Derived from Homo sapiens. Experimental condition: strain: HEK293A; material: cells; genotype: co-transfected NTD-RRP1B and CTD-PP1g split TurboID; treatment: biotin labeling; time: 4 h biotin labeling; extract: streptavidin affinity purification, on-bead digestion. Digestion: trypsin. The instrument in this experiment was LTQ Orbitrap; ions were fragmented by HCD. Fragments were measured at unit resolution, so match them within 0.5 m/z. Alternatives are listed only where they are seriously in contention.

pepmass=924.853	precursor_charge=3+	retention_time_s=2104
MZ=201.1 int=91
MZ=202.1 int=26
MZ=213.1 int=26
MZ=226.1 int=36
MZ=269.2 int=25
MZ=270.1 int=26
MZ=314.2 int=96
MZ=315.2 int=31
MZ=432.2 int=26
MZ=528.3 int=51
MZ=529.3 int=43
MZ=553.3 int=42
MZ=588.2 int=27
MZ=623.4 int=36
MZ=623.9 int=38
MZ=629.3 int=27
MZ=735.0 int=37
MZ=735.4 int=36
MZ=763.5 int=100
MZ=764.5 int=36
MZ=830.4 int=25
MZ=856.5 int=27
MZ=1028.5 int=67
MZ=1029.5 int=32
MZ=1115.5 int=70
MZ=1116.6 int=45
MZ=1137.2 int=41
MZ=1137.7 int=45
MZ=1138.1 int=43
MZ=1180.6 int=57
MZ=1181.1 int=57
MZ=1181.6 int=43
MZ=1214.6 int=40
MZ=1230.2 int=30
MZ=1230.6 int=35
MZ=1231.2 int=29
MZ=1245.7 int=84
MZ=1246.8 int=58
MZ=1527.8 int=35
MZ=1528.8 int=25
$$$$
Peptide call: SILVSPTGPSRVAFDPEQKPLHGVLK
Reliability: 90%
Other possibilities: none close
Monoisotopic mass: 2771.5334 Da; Explained intensity: 42%; Bonds covered: 7 of 25; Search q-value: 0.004; Organism: Homo sapiens; Precursor neutral mass: 2771.537 Da; Residues the ladder does not order: S1-I2, P6-D15, P16-K19, P20-L21, H22-K26
Peak annotations:
- b2, 201.1
- b3, 314.2
- y5, 553.3
- y11++, 623.4
- y7, 763.5
- y15-H2O++, 830.4
- y21++, 1137.2
- y22++, 1181.1
- y23++, 1230.6
- y11, 1245.7
- y11 iso1, 1246.8
- b15, 1527.8
- b15 iso1, 1528.8